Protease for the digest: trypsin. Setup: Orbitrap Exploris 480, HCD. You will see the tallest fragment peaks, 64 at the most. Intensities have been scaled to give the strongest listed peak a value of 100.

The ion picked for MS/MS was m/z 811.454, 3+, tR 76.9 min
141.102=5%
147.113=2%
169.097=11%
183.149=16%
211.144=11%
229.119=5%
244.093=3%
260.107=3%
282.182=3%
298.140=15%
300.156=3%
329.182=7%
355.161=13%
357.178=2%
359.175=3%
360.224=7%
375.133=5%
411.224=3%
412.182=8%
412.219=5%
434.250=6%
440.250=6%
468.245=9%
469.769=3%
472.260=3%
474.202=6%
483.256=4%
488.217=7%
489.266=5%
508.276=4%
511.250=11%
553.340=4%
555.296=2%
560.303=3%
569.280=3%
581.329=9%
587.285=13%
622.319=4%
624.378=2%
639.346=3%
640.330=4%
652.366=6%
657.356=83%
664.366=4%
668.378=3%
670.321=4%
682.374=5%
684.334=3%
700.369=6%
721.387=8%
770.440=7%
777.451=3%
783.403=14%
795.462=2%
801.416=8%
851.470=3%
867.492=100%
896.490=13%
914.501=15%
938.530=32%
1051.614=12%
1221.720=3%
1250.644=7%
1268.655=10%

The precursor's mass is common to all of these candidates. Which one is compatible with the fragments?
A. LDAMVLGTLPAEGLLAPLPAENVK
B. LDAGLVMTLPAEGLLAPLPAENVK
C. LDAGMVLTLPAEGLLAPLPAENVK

Option: C; peptide: LDAGMVLTLPAEGLLAPLPAENVK.

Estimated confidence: 99%
Annotated peaks:
- int(PA-CO), 141.102
- y1, 147.113
- int(PA), 169.097
- int(LP-CO), 183.149
- int(LP), 211.144
- b2, 229.119
- int(EN), 244.093
- int(AGM), 260.107
- int(LPA), 282.182
- int(PAE), 298.140
- b3, 300.156
- y6^2, 329.182
- int(PAEG), 355.161
- b4, 357.178
- int(AGMV), 359.175
- y3, 360.224
- int(DAGM), 375.133
- int(LPAE), 411.224
- int(PAEN), 412.182
- y8^2, 434.250
- int(PAEGL), 468.245
- y9^2, 469.769
- b5, 488.217
- y4, 489.266
- int(PLPAE), 508.276
- int(PAENV), 511.250
- y5, 560.303
- b6-H2O, 569.280
- int(PAEGLL), 581.329
- b6, 587.285
- int(PLPAEN), 622.319
- y6-H2O, 639.346
- y6-NH3, 640.330
- y6, 657.356
- b7, 700.369
- y7, 770.440
- b8-H2O, 783.403
- b8, 801.416
- y8, 867.492
- b9-H2O, 896.490
- b9, 914.501
- y9, 938.530
- y10, 1051.614
- y12, 1221.720
- b13-H2O, 1250.644
- b13, 1268.655